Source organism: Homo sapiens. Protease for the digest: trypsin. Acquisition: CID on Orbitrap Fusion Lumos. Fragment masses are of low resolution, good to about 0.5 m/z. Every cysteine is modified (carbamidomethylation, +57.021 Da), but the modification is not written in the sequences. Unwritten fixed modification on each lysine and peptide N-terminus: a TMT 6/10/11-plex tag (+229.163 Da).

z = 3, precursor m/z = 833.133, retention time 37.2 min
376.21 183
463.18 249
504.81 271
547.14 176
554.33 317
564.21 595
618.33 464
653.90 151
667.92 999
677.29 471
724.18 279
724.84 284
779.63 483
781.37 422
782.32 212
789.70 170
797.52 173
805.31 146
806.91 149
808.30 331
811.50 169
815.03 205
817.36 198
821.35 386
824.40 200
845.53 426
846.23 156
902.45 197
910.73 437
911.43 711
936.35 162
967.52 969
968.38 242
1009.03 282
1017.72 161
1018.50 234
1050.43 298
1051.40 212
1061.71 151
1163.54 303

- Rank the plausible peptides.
  - TSEPLHNVQVLNQMITSK	almost certain

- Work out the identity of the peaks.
  376.21	y1 +K
463.18	y2 +S
564.21	y3 +T
677.29	y4 +I
808.30	y5 +M
936.35	y6 +Q
1050.43	y7 +N
1163.54	y8 +L
547.14	b3 +TSE
504.81	b7++
554.33	b8++ +V
618.33	b9++ +Q
667.92	b10++ +V
724.84	b11++ +L
781.37	b12++ +N
845.53	b13++ +Q
911.43	b14++ +M
967.52	b15++ +I
1018.50	b16++ +T
1061.71	b17++ +S
1009.03	b16-H2O++
1051.40	y7 isotope

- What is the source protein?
  Mitotic checkpoint serine/threonine-protein kinase BUB1 (BUB1, O43683), residues 158 to 175.